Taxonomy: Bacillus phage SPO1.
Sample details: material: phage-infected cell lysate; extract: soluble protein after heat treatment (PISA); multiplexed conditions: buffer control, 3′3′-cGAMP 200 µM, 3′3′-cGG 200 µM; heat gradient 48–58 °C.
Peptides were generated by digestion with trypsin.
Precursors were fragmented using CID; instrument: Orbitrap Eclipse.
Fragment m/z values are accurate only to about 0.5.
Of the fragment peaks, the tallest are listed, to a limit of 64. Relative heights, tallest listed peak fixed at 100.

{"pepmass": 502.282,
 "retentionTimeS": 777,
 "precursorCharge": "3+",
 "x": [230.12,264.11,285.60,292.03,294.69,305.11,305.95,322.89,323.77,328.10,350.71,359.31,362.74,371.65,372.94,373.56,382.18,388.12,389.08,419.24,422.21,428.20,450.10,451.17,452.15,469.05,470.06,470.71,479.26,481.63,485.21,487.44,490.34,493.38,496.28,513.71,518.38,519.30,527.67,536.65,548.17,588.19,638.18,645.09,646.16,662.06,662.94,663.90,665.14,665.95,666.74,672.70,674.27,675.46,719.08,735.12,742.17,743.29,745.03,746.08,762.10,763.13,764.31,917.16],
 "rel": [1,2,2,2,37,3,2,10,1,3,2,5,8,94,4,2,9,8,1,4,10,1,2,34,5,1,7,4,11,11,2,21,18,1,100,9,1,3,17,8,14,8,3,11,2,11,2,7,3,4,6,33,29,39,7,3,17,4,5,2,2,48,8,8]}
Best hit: [+304.2071]-NENTPGHK[+304.2071]
Assignment confidence: almost certain
Runners-up: none close
Modifications: a TMTpro tag on the N-terminus and a TMTpro tag on K8 | Elemental formula: C52[13C]14H107N15[15N]4O20 | Calculated mass: 1503.8291 Da | Intensity explained: 62% | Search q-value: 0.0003 | Precursor neutral mass: 1503.824 Da | Residues whose order the peaks leave open: N1-E2
Fragment ions: y1 +K[+304.2071] (451.17), y2 +H (588.19), y2++ (294.69), y3 +G (645.09), y4 +P (742.17), y4++ (371.65), y5++ +T (422.21), y6++ +N (479.26), b2 +[+304.2071]-NE (548.17), b3 +N (662.06), b4 +T (763.13), b4++ (382.18), b6 +PG (917.16), b7++ +H (527.67), b4-H2O++ (372.94), y7+++ or y4-H2O++ (362.74), precursor-H2O+++ (496.28), y1 iso1 (452.15), y3 iso1 (646.16), b3 iso1 (662.94), y4 iso1 (743.29), b4 iso1 (764.31)